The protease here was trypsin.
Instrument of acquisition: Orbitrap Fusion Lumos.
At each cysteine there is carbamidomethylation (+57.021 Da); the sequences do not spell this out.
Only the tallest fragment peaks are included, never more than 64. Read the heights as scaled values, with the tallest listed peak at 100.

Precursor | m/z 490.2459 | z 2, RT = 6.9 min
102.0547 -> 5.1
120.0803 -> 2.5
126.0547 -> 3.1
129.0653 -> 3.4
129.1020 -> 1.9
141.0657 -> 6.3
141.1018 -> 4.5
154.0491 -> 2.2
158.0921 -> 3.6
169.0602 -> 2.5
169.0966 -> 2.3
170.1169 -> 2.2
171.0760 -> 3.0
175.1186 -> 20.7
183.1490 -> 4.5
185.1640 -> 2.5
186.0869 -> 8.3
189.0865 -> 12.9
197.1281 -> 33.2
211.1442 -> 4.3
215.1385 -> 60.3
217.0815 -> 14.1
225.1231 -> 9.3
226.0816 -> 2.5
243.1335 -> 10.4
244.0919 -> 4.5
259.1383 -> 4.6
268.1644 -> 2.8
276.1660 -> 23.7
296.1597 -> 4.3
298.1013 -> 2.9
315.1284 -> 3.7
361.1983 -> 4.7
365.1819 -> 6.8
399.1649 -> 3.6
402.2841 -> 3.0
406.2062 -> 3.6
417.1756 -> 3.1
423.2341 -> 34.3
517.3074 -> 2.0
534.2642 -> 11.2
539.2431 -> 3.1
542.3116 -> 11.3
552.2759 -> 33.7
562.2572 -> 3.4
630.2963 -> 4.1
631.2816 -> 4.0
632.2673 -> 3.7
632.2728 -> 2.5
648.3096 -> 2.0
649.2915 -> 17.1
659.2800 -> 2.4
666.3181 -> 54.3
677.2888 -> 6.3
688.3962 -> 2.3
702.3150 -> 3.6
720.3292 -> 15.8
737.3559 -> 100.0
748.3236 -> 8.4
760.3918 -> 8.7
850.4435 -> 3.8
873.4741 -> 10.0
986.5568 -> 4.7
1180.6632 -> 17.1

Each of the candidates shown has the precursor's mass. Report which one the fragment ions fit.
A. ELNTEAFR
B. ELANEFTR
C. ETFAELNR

Answer: B

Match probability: 0.99
Fragment annotation: {"a1": 102.0547, "immonium F": 120.0803, "y1-17": 158.0921, "y1": 175.1186, "internal AN": 186.0869, "a2": 215.1385, "b2-18": 225.1231, "internal NE-18": 226.0816, "b2": 243.1335, "internal NE": 244.0919, "y2-17": 259.1383, "y2": 276.1660, "b3-18": 296.1597, "internal ANE": 315.1284, "y3-17": 406.2062, "y3": 423.2341, "y4-18": 534.2642, "b5-18": 539.2431, "y4": 552.2759, "y5-18": 648.3096, "y5-17": 649.2915, "y5": 666.3181, "y6-17": 720.3292, "y6": 737.3559, "y7": 850.4435}